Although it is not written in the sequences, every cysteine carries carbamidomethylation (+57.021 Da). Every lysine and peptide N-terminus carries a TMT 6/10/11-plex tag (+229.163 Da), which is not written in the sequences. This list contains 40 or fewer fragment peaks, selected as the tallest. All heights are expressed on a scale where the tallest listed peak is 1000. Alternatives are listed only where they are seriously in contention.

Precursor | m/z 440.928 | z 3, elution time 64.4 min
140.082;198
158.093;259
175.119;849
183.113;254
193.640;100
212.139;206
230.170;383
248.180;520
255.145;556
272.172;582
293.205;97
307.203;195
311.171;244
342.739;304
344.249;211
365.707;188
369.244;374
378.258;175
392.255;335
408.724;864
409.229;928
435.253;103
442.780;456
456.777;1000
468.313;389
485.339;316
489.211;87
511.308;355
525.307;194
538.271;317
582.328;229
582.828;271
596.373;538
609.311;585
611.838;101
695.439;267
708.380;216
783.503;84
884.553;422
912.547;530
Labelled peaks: y1 (175.119); y2 (272.172); y3 (409.229); y4 (538.271); y5 (609.311); y6 (708.380); b1 2+ (193.640); b2 (485.339); b3 2+ (307.203); b5 (783.503); b5 2+ (392.255); b6 (912.547); b6 2+ (456.777); b7 2+ (525.307); y1-NH3 (158.093); y2-NH3 (255.145); b2-NH3 (468.313); b3-NH3 (596.373); b4-NH3 (695.439); a6 (884.553); prec-NH3 3+ (435.253); whole tag (230.170)
Peptide call: RVQVAEHPR 99%
Modified residues: only the fixed ones
Chemical formula: C54[13C]4H98N19[15N]O15
Calculated monoisotopic mass: 1319.7625 Da
Explained intensity: 64%
Bonds covered: 8 of 8
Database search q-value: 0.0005
Protein's organism: Homo sapiens
Neutral mass: 1319.762 Da
Order not fixed by the main ion series: none

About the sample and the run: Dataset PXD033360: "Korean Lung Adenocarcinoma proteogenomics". Sample origin: Homo sapiens. The sample: material: lung tissue; clinical group: never-smoker lung adenocarcinoma without EGFR or ALK alteration; extract: tryptic peptides, high-pH reversed-phase fraction, global proteome; fraction: 7. Digestion protease: trypsin. Recorded with HCD fragmentation (instrument: Q Exactive).